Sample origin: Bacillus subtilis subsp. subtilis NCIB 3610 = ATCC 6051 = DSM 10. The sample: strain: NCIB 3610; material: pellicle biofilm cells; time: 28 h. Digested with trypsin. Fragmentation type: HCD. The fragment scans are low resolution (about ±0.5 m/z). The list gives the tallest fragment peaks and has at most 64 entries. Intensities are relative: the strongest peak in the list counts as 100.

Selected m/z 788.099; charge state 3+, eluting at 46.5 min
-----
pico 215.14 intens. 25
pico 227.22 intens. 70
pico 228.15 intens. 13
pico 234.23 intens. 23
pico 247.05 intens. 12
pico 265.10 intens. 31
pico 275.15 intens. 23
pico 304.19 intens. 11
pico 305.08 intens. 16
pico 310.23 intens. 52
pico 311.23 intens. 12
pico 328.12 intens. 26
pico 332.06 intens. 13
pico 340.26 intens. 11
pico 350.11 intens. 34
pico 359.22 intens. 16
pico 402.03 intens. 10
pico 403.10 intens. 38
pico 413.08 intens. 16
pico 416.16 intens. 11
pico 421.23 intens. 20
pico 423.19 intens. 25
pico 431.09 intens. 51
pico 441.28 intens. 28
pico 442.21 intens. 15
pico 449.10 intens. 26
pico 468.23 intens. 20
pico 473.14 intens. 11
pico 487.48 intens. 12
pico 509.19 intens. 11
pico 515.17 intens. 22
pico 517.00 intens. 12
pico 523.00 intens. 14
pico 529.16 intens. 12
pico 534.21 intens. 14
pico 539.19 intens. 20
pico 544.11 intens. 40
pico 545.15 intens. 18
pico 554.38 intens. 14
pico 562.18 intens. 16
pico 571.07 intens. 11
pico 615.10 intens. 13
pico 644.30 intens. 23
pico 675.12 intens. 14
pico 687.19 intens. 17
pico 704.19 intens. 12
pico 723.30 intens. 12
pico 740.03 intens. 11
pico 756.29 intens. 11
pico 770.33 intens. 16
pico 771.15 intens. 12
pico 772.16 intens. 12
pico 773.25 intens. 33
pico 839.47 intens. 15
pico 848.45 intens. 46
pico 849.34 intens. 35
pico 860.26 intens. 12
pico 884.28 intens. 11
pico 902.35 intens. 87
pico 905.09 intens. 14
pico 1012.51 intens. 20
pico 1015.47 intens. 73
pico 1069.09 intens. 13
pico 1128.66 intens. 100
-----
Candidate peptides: {"IILTLLPSHDNLGDHAIAYASK": "99%"}
Modifications: none; Formula: C107H172N28O32; Explained intensity: 27%; Protein match: Putative pyruvyl transferase EpsI (epsI, P71058); Species: Bacillus subtilis; Residues the ladder does not order: P7-S8, H9-L12, G13-D14, A16-I17, S21-K22
Peaks accounted for:
- 227.22: b2
- 431.09: y8^2+
- 848.45: y16^2+
- 441.28: b4
- 423.19: b4-H2O
- 234.23: y2
- 539.19: y5
- 468.23: y4
- 1012.51: y19^2+
- 305.08: y3
- 905.09: y17^2+
- 554.38: b5
- 860.26: y8
- 517.00: y10^2+
- 723.30: y7
- 756.29: y14^2+
- 340.26: b3